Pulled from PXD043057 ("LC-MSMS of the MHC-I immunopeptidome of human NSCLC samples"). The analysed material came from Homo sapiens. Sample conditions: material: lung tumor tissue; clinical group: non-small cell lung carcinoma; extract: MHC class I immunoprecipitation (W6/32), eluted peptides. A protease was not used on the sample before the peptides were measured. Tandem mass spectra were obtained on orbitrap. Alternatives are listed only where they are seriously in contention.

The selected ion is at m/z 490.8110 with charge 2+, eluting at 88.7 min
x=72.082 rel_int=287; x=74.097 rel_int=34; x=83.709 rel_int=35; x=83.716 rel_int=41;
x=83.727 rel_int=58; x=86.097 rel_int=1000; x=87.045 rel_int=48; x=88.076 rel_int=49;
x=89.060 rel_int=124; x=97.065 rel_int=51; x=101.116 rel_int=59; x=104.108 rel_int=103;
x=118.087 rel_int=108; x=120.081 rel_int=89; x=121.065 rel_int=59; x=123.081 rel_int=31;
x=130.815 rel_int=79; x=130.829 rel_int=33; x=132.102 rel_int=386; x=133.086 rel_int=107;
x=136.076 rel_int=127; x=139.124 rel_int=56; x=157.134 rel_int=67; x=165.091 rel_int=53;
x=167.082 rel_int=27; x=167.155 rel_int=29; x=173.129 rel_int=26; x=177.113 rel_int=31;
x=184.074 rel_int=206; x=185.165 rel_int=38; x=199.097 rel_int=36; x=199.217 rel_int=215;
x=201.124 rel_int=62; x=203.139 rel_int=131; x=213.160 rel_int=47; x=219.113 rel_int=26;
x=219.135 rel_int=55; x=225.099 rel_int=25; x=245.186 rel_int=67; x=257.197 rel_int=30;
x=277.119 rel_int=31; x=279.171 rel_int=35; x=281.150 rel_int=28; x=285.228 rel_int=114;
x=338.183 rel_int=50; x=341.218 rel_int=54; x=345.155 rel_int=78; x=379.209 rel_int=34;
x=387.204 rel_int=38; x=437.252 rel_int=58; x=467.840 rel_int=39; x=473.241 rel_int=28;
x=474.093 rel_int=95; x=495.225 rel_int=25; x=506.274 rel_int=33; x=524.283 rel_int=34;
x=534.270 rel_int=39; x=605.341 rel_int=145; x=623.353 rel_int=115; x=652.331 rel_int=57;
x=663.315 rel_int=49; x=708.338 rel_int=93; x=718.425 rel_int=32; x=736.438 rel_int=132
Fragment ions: y1 +L (132.102) | y2 +L (245.186) | b2 +SH (225.099) | b3 +L (338.183) | b4 +V (437.252) | b5 +S (524.283) | b6 +V (623.353) | b7 +L (736.438) | b5-H2O (506.274) | b6-H2O (605.341) | b7-H2O (718.425) | int. LV-CO (185.165) | int. LV (213.160) | imm V (72.082) | imm L/I (86.097)
Match: SHLVSVLLL
Confidence: almost certain, 99%
Alternatives: n/a
Modifications: none
Molecular formula: C46H81N11O12
Precursor error: +0.8 ppm
Observed mass: 979.607 Da
Residues the ladder does not order: S1-H2